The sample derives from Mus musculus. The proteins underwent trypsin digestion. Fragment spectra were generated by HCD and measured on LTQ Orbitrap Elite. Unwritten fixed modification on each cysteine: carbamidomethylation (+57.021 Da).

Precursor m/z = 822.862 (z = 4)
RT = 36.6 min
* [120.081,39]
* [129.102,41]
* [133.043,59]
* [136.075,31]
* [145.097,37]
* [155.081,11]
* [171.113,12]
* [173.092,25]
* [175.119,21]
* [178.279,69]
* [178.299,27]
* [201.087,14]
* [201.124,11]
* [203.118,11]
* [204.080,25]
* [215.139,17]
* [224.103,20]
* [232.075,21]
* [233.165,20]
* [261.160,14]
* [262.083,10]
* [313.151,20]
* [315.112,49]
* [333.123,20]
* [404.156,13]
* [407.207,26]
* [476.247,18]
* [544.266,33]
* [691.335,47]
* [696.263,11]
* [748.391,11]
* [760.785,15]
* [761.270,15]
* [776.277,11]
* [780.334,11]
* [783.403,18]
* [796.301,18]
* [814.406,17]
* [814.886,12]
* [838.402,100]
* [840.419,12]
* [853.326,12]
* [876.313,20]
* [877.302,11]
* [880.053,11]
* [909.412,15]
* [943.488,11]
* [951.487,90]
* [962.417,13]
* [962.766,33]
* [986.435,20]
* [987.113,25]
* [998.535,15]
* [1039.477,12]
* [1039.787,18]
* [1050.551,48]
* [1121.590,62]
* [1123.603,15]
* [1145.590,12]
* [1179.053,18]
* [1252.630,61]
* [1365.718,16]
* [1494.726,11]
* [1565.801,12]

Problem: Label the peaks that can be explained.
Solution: y(1) +R = 175.119 | y(3) +TM = 407.207 | y(4) +H = 544.266 | y(5) +F = 691.335 | y(6) +F = 838.402 | y(7) +L = 951.487 | y(7)²⁺ = 476.247 | y(8) +V = 1050.551 | y(9) +A = 1121.590 | y(10) +M = 1252.630 | y(11) +I = 1365.718 | y(13) +AE = 1565.801 | y(13)²⁺ = 783.403 | y(20)²⁺ = 1179.053 | b(2) +AT = 173.092 | b(3) +C = 333.123 | b(4) +A = 404.156 | b(2)-H2O = 155.081 | b(3)-H2O = 315.112 | a(2) = 145.097 | internal-VA = 171.113 | internal-AE = 201.087 | internal-CA-CO = 204.080 | internal-CA = 232.075 | internal-LF-CO = 233.165 | internal-LF = 261.160 | internal-TC = 262.083 | Imm-F = 120.081 | Imm-C(cam) = 133.043

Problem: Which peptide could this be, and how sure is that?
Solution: ATCACSSGHPTSCCSVAEIMAVLFFHTMR
Match confidence: very high, 99%
Other contenders: nothing close

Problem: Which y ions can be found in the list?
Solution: y1, y3, y4, y5, y6, y7, y8, y9, y10, y11, y13 and y20.

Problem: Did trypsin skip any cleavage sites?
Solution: It has none.

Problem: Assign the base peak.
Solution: What appears at m/z 838.402 is y(6), namely the last 6 residues (FFHTMR), charge 1+.

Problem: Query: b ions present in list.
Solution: b2, b3 and b4.